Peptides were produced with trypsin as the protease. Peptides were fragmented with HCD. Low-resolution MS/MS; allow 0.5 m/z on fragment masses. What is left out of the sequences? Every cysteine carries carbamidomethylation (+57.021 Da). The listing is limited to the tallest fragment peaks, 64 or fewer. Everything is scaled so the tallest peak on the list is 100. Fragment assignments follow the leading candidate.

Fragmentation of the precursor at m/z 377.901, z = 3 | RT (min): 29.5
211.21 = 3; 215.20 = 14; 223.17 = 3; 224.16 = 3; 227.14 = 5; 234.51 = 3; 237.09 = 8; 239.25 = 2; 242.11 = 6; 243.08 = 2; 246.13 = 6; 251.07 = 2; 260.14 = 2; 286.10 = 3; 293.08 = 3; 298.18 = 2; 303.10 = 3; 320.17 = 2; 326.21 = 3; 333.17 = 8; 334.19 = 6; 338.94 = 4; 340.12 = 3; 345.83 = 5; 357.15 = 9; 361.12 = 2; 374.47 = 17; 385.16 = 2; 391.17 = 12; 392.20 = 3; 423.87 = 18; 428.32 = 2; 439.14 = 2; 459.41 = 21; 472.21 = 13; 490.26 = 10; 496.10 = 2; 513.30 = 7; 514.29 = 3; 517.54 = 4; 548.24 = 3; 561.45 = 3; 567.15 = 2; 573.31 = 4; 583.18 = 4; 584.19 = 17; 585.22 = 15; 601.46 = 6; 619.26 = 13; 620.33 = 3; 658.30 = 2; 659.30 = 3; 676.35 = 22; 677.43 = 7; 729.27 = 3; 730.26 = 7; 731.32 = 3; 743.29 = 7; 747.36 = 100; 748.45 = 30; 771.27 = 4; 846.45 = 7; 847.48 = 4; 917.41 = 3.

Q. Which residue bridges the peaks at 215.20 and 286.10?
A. A residue mass of 71.04, that of alanine (A), matches the observed gap of 70.90.

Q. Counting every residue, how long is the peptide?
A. 10 residues long.

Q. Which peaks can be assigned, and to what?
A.
747.36 → y6
748.45 → y6+i
676.35 → y5
459.41 → y8^2
423.87 → y7^2
374.47 → y6^2
215.20 → b2
619.26 → b6
357.15 → y3
846.45 → y7
513.30 → y4
677.43 → y5+i
242.11 → y2-H2O
847.48 → y7+i
620.33 → b6+i
917.41 → y8
286.10 → b3
514.29 → y4+i
260.14 → y2
385.16 → b4

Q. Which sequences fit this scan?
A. TIAVAYRPIK
Confidence in the match: almost certain

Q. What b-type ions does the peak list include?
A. b2, b3, b4 and b6.

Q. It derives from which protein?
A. Calcium-transporting ATPase (yloB, O34431), residues 502 to 511.

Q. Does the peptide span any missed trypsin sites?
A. None were missed.